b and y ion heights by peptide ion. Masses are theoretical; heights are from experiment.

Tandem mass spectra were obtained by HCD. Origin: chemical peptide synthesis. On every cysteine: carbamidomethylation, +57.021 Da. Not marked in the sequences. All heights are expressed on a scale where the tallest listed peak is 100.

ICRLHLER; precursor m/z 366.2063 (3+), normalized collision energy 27
175.119 <8%> y(1)+
209.126 <1%> y(3)++
215.615 <1%> b(3)++
272.157 <1%> b(4)++
274.122 <1%> b(2)+
277.656 <2%> y(4)++
304.162 <4%> y(2)+
334.198 <1%> y(5)++
340.687 <4%> b(5)++
397.229 <1%> b(6)++
412.248 <7%> y(6)++
417.246 <14%> y(3)+
430.223 <3%> b(3)+
461.750 <1%> b(7)++
492.264 <100%> y(7)++
543.307 <1%> b(4)+
554.305 <4%> y(4)+
667.389 <2%> y(5)+
680.366 <2%> b(5)+

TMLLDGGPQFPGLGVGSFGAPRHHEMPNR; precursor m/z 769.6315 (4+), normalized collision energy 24
233.095 <56%> b(2)+
346.180 <67%> b(3)+
459.264 <8%> b(4)+
564.611 <9%> y(15)+++
574.291 <19%> b(5)+
631.312 <8%> b(6)+
651.318 <28%> y(11)++
672.671 <84%> y(19)+++
721.694 <21%> y(20)+++
724.852 <13%> y(12)++
764.380 <48%> y(21)+++
785.386 <16%> b(8)+
796.731 <29%> y(22)+++
796.879 <81%> y(14)++
815.738 <16%> y(23)+++
834.745 <28%> y(24)+++
846.413 <21%> y(15)++
873.087 <34%> y(25)+++
874.924 <61%> y(16)++
910.782 <22%> y(26)+++
913.445 <31%> b(9)+
948.477 <26%> y(27)+++
959.976 <20%> y(18)++
1008.503 <100%> y(19)++
1060.513 <23%> b(10)+
1082.037 <15%> y(20)++

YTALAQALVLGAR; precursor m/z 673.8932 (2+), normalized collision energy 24
175.119 <4%> y(1)+
246.156 <4%> y(2)+
265.118 <21%> b(2)+
303.178 <27%> y(3)+
336.155 <33%> b(3)+
414.259 <3%> y(8)++
416.262 <28%> y(4)+
449.239 <19%> b(4)+
449.777 <3%> y(9)++
506.319 <3%> y(10)++
515.330 <28%> y(5)+
520.277 <16%> b(5)+
541.838 <8%> y(11)++
592.362 <4%> y(12)++
628.414 <38%> y(6)+
648.335 <8%> b(6)+
699.451 <55%> y(7)+
719.372 <8%> b(7)+
827.510 <78%> y(8)+
832.456 <5%> b(8)+
898.547 <100%> y(9)+
931.525 <5%> b(9)+
1011.631 <28%> y(10)+
1044.609 <3%> b(10)+
1082.668 <34%> y(11)+
1101.630 <1%> b(11)+
1172.667 <1%> b(12)+
1183.716 <3%> y(12)+

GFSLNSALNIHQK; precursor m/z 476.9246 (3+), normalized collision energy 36
147.113 <33%> y(1)+
205.097 <56%> b(2)+
275.171 <34%> y(2)+
292.129 <29%> b(3)+
412.230 <100%> y(3)+
512.780 <9%> y(9)++
525.314 <28%> y(4)+
639.357 <58%> y(5)+
752.441 <50%> y(6)+
823.478 <38%> y(7)+
910.510 <27%> y(8)+
1024.553 <28%> y(9)+

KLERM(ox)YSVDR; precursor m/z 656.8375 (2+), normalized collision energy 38
175.119 <100%> y(1)+
242.186 <3%> b(2)+
290.146 <3%> y(2)+
389.214 <4%> y(3)+
471.727 <5%> y(7)++
476.246 <5%> y(4)+
527.330 <9%> b(4)+
639.310 <9%> y(5)+
1138.556 <6%> b(9)+

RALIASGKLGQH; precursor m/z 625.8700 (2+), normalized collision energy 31
156.077 <100%> y(1)+
284.135 <5%> y(2)+
341.157 <18%> y(3)+
454.241 <13%> y(4)+
454.314 <7%> b(4)+
455.795 <4%> b(9)++
484.306 <3%> b(10)++
525.351 <4%> b(5)+
548.335 <10%> b(11)++
612.383 <6%> b(6)+
669.404 <6%> b(7)+
726.389 <3%> y(7)+
797.499 <16%> b(8)+
910.583 <14%> b(9)+
967.605 <10%> b(10)+
1094.632 <4%> y(11)+
1095.663 <49%> b(11)+

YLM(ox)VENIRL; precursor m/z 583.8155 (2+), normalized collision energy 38
132.102 <1%> y(1)+
277.155 <23%> b(2)+
288.203 <13%> y(2)+
401.287 <8%> y(3)+
424.190 <14%> b(3)+
445.742 <2%> y(7)++
502.284 <1%> y(8)++
515.330 <32%> y(4)+
644.373 <60%> y(5)+
743.441 <100%> y(6)+
890.476 <33%> y(7)+
1003.560 <4%> y(8)+

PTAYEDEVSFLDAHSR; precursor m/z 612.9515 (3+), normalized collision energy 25
175.119 <3%> y(1)+
199.108 <26%> b(2)+
200.109 <4%> y(3)++
235.627 <6%> y(4)++
262.151 <12%> y(2)+
270.145 <9%> b(3)+
293.141 <6%> y(5)++
349.683 <16%> y(6)++
399.210 <15%> y(3)+
423.217 <17%> y(7)++
433.208 <6%> b(4)+
466.733 <33%> y(8)++
470.247 <23%> y(4)+
516.267 <9%> y(9)++
562.251 <8%> b(5)+
580.788 <6%> y(10)++
585.274 <71%> y(5)+
638.302 <16%> y(11)++
677.278 <13%> b(6)+
698.358 <51%> y(6)+
702.823 <24%> y(12)++
784.355 <51%> y(13)++
806.320 <42%> b(7)+
819.873 <100%> y(14)++
845.426 <34%> y(7)+
870.397 <69%> y(15)++
905.389 <16%> b(8)+
932.458 <63%> y(8)+
992.421 <15%> b(9)+
1031.527 <10%> y(9)+
1139.489 <4%> b(10)+
1160.569 <3%> y(10)+
1275.596 <5%> y(11)+
1367.600 <3%> b(12)+
1404.639 <1%> y(12)+

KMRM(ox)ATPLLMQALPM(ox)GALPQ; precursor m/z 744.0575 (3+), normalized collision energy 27
147.076 <21%> y(1)+
244.129 <100%> y(2)+
357.213 <6%> y(3)+
529.796 <2%> b(9)++
659.346 <4%> b(11)++
694.864 <7%> b(12)++
729.360 <6%> y(7)+
751.406 <25%> b(13)++
873.450 <4%> b(15)++
901.961 <6%> b(16)++
937.480 <22%> b(17)++
945.501 <2%> b(8)+
986.015 <4%> y(18)++
994.022 <42%> b(18)++
1042.548 <3%> b(19)++
1058.585 <4%> b(9)+
1501.805 <5%> b(13)+

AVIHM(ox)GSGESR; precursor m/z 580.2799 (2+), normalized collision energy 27
171.113 <15%> b(2)+
175.119 <5%> y(1)+
262.151 <29%> y(2)+
284.197 <6%> b(3)+
421.256 <17%> b(4)+
438.685 <100%> y(8)++
448.215 <4%> y(4)+
495.227 <76%> y(9)++
544.761 <6%> y(10)++
568.291 <9%> b(5)+
592.269 <36%> y(6)+
739.304 <38%> y(7)+
876.363 <34%> y(8)+
898.409 <14%> b(9)+
989.447 <6%> y(9)+

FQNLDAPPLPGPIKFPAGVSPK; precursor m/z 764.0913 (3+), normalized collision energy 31
147.113 <3%> y(1)+
166.102 <2%> y(3)++
244.166 <19%> y(2)+
276.134 <51%> b(2)+
328.192 <1%> y(7)++
331.198 <11%> y(3)+
390.177 <22%> b(3)+
430.266 <1%> y(4)+
465.774 <1%> y(9)++
487.287 <2%> y(5)+
503.261 <4%> b(4)+
558.325 <1%> y(6)+
570.842 <2%> y(11)++
599.353 <2%> y(12)++
618.288 <3%> b(5)+
647.880 <33%> y(13)++
655.377 <8%> y(7)+
689.325 <4%> b(6)+
704.422 <2%> y(14)++
752.948 <6%> y(15)++
786.378 <1%> b(7)+
801.474 <100%> y(16)++
818.448 <1%> b(15)++
836.993 <21%> y(17)++
894.506 <21%> y(18)++
930.541 <3%> y(9)+
951.048 <6%> y(19)++
996.515 <1%> b(9)+
1008.070 <17%> y(20)++
1024.054 <1%> b(20)++
1043.625 <1%> y(10)+
1140.678 <2%> y(11)+
1197.699 <2%> y(12)+
1294.752 <19%> y(13)+
1407.836 <1%> y(14)+
1504.889 <4%> y(15)+
1601.941 <2%> y(16)+